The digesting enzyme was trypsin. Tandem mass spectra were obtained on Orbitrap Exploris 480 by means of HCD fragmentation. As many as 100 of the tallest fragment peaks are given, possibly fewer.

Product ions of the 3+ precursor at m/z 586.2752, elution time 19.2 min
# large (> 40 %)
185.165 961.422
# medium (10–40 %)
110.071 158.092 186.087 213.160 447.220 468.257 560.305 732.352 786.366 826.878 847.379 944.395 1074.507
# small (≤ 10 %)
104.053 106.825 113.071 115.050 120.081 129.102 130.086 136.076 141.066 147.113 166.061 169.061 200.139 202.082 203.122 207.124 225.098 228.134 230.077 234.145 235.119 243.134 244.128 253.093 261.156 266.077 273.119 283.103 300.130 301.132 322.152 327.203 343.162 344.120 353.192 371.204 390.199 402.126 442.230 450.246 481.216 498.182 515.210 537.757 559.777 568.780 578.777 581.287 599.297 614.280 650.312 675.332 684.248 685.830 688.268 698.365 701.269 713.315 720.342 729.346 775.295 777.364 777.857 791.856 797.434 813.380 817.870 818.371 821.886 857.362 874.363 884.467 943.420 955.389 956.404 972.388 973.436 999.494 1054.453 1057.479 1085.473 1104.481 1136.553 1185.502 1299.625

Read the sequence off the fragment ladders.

With m/z 586.2752 and charge 3+, the precursor has a neutral mass of 1755.804 Da.

With water plus a proton (19.018) as the starting point, the y ladder from the C-terminus reads:
y1 147.113: +128.095 = K
y2 234.145: +87.032 = S
y3 371.204: +137.059 = H
y4 468.257: +97.053 = P
y5 599.297: +131.040 = M
y6 698.365: +99.068 = V
y7 797.434: +99.069 = V
y8 884.467: +87.033 = S
y9 999.494: +115.027 = D
y10 1136.553: +137.059 = H
y11 1299.625: +163.072 = Y
What is left from the last y ion to MH+: 457.19 = unidentified residues

b-ion ladder, read starting at the N-terminus, from a single proton (1.007):
b2 186.087: +185.080 = a gap that fits A + N, or G + Q (order open)
b3 300.130: +114.043 = N

Between the cleavages of b 300.130 and y 1299.625, by the precursor mass: 158.06 = a gap that fits A + S, or G + T (order open)

Together the steps give <gap 185.080>N<gap 158.06>YHDSVVMPHSK, with each open stretch written as its mass.

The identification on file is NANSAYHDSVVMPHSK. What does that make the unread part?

185.080 Da is NA, whose residues add up to 185.080.
158.06 Da is SA, whose residues add up to 158.069.
The peptide's calculated mass is 1755.800 Da.

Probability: 99%
Ion assignments: 158.09 -> a2; 468.26 -> y4; 186.09 -> b2; 786.37 -> y14²⁺; 110.07 -> imm H; 599.30 -> y5; 698.37 -> y6; 999.49 -> y9; 568.78 -> y10²⁺; 729.35 -> y13²⁺; 129.10 -> y1-H2O; 371.20 -> y3; 884.47 -> y8; 777.86 -> y14-NH3²⁺; 234.15 -> y2; 1136.55 -> y10; 650.31 -> y11²⁺; 147.11 -> y1; 104.05 -> imm M; 273.12 -> int. ANS; 821.89 -> y15²⁺; 136.08 -> imm Y; 450.25 -> y4-H2O; 169.06 -> b2-NH3; 685.83 -> y12²⁺; 130.09 -> y1-NH3; 777.36 -> y14-H2O²⁺; 283.10 -> b3-NH3; 797.43 -> y7; 322.15 -> int. PHS; 581.29 -> y5-H2O; 1299.63 -> y11; 300.13 -> b3; 720.34 -> y13-H2O²⁺; 353.19 -> y3-H2O; 559.78 -> y10-H2O²⁺; 813.38 -> y15-NH3²⁺